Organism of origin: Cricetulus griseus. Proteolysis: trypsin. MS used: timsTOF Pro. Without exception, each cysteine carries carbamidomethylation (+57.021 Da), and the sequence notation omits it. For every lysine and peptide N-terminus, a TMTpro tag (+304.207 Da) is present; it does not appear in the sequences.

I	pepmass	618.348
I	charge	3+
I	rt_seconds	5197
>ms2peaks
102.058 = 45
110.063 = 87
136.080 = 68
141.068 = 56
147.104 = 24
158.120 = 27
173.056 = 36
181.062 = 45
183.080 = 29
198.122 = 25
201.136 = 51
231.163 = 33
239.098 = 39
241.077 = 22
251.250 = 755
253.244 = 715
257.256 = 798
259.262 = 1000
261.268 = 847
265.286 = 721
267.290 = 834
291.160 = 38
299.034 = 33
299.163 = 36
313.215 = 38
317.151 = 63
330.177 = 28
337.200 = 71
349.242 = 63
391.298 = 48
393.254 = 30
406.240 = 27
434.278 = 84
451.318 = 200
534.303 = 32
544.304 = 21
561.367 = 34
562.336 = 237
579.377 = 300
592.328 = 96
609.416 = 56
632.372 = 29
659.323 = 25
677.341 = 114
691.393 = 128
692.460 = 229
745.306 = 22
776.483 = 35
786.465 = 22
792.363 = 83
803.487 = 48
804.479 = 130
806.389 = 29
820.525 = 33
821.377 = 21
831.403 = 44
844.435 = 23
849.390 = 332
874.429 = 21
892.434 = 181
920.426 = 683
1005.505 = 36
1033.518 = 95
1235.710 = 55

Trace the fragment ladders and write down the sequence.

The 3+ precursor ion, m/z 618.348, has neutral mass 1852.022 Da.

y series read C-terminus first; origin at water plus a proton (19.018):
y1 451.318: +432.300 = K(+304.21)
y2 579.377: +128.059 = Q
y3 692.460: +113.083 = L/I
y4 820.525: +128.065 = Q
Remainder from the last y ion to MH+: 1032.50 = a gap, left open

b ions, from the N-terminus, starting at a proton (1.007):
b(n) 677.341: +676.334 = a gap, left open
b(n) 792.363: +115.022 = D
b(n) 849.390: +57.027 = G
b(n) 920.426: +71.036 = A
b(n) 1033.518: +113.092 = L/I

That gives <gap 676.334>DGALQLQK; these steps do not settle the rest. L = Leu or Ile.

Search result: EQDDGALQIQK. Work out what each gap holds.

(tmtpro)-EQD accounts for the 676.334 gap (calc. 676.335).
The peptide's calculated mass is 1852.019 Da.

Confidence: secure
Assigned peaks: 451.318 = y1, 579.377 = y2, 692.460 = y3, 820.525 = y4, 677.341 = b3, 792.363 = b4, 849.390 = b5, 920.426 = b6, 1033.518 = b7, 561.367 = y2-H2O, 803.487 = y4-NH3, 544.304 = b2-H2O, 892.434 = a6